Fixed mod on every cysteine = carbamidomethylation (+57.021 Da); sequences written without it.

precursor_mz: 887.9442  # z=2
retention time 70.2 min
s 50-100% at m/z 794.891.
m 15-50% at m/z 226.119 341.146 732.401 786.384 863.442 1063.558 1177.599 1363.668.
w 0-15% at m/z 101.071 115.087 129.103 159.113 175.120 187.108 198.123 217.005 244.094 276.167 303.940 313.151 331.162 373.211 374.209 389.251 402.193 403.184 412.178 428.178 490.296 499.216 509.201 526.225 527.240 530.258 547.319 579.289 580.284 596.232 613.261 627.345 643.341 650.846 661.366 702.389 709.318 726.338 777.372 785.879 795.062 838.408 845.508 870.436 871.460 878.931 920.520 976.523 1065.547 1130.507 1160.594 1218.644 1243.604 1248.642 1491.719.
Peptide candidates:
1. VSPQDANSLMANGTLTR, very high, 99%
PTMs: none; Formula: C72H123N23O27S; Calculated mass: 1773.8679 Da; Error: +3.3 ppm; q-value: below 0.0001; Observed mass: 1773.874 Da; Order not fixed by the main ion series: none
Ion assignments: imm(Q) (101.071), a2+ (159.113), y1+ (175.120), b2+ (187.108), int PQ-CO (198.123), int PQ (226.119), int QD (244.094), y2+ (276.167), int SPQ (313.151), int PQD (341.146), int GTLT (373.211), y3+ (389.251), int SPQD (428.178), y4+ (490.296), int PQDAN (526.225), b5+ (527.240), y5+ (547.319), int PQDANS (613.261), y6+ (661.366), y7+ (732.401), y15-H2O++ (785.879), y15-NH3++ (786.384), y15++ (794.891), y16++ (838.408), y8+ (863.442), p-H2O++ (878.931), y9+ (976.523), y10+ (1063.558), y11+ (1177.599), y12+ (1248.642), y13+ (1363.668), y14+ (1491.719)

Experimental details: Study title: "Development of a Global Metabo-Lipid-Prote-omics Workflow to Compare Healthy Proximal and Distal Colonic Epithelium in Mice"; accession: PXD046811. The material is from Mus musculus. The sample: genotype: wild type; health: healthy. The digestion used trypsin. For these measurements the instrument was Q Exactive HF-X and fragmentation was done by HCD.